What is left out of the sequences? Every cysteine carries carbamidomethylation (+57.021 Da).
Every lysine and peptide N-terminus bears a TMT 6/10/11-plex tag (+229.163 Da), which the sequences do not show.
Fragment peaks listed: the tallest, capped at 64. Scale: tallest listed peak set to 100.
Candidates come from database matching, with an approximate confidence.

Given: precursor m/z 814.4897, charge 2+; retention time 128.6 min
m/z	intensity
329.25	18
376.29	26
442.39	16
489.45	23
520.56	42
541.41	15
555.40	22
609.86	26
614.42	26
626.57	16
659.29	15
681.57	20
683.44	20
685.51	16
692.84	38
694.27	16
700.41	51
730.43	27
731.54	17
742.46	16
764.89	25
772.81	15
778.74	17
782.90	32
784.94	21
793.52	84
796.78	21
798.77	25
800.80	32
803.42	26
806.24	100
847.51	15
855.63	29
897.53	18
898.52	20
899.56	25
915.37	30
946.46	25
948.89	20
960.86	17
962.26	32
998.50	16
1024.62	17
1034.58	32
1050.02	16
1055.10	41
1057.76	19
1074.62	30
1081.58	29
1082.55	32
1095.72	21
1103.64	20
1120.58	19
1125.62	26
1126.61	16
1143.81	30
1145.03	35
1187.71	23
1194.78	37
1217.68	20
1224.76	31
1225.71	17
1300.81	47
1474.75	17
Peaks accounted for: 329.25: b1, 442.39: b2, 555.40: b3, 683.44: b4, 730.43: y6, 742.46: a5, 898.52: b6
Potential peptides:
1. VLLQSQPVVPYR, probability 0.55
Neutral mass: 1626.965 Da

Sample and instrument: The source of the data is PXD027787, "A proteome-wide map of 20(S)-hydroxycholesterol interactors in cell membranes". Derived from Mus musculus. Recorded for this sample: strain: NIH3T3; material: cell lysate; extract: biotinylated 20(S)-hydroxycholesterol probe pulldown; method: TMT6plex labelling, real-time search. Peptides were generated by digestion with trypsin. Ions fragmented via CID. Low-resolution MS/MS; allow 0.5 m/z on fragment masses.